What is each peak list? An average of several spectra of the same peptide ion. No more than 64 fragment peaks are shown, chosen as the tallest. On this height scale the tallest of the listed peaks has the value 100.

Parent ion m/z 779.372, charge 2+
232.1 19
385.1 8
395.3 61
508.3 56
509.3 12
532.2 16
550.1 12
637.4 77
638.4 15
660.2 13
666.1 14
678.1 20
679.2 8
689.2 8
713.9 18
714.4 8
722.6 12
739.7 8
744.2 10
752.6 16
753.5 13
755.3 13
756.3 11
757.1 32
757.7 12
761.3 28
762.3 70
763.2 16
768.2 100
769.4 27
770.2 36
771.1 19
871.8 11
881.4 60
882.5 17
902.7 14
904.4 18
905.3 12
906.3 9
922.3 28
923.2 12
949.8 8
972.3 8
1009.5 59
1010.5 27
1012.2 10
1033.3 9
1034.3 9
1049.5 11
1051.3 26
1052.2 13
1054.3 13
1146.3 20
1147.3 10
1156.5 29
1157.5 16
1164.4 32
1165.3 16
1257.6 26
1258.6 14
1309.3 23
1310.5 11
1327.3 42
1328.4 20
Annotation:
768.2 → y6
637.4 → y5
395.3 → y3
881.4 → y7
1009.5 → y8
508.3 → y4
770.2 → p-18^2+
1156.5 → y9
1010.5 → y8 isotope
1257.6 → y10
232.1 → y2
904.4 → b8-17
882.5 → y7 isotope
532.2 → b5-17
1157.5 → y9 isotope
638.4 → y5 isotope
1258.6 → y10 isotope
660.2 → b6-17
905.3 → b8-17 isotope
509.3 → y4 isotope
722.6 → y12^2+
385.1 → b4-17
Top hit: NGETFQLMELYGR (99%)
Modified residues: none; Backbone bonds with an ion: 10 of 12

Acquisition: Taxonomy: Rattus norvegicus. Fragmentation = CID. MS2 resolution: low (0.5 m/z tolerance).